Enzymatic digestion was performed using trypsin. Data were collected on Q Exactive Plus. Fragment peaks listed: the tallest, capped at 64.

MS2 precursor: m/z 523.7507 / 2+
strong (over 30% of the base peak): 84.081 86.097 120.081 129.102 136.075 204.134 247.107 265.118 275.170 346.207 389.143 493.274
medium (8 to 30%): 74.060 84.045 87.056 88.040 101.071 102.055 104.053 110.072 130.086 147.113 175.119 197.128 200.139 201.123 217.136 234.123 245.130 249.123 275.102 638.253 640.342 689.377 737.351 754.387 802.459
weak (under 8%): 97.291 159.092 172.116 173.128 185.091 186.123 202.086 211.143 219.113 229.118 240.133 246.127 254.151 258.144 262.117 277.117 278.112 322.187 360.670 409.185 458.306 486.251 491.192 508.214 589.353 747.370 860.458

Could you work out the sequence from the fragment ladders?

From precursor m/z 523.7507 and charge 2+, the neutral mass comes to 1045.487 Da.

y series, C-terminal residue first, counted from water plus a proton (19.018):
y1 147.113: +128.095 = K
y2 204.134: +57.021 = G
y3 275.170: +71.036 = A
y4 346.207: +71.037 = A
y5 493.274: +147.067 = F
y6 640.342: +147.068 = F
y7 754.387: +114.045 = N
Step from the last y ion to MH+: 292.11 = perhaps E + Y (order unknown)

Putting the steps together: <gap 292.11>NFFAAGK. This is not a full sequence.

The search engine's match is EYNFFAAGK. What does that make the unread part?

292.11: EY, 292.106 by calculation
Calculated mass 1045.487 Da; observed 1045.487 Da.

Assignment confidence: 99%
Interpreted peaks:
84.05	imm. E-H2O
84.08	imm. K-NH3
87.06	imm. N
102.06	a1
120.08	imm. F
129.10	y1-H2O
130.09	y1-NH3
136.08	imm. Y
147.11	y1
186.12	y2-H2O
204.13	y2
219.11	FA internal
234.12	NF-CO internal
258.14	y3-NH3
262.12	NF internal
265.12	a2
275.10	b2-H2O
275.17	y3
278.11	YN internal
346.21	y4
389.14	b3-H2O
409.19	NFF internal
493.27	y5
640.34	y6
737.35	y7-NH3
754.39	y7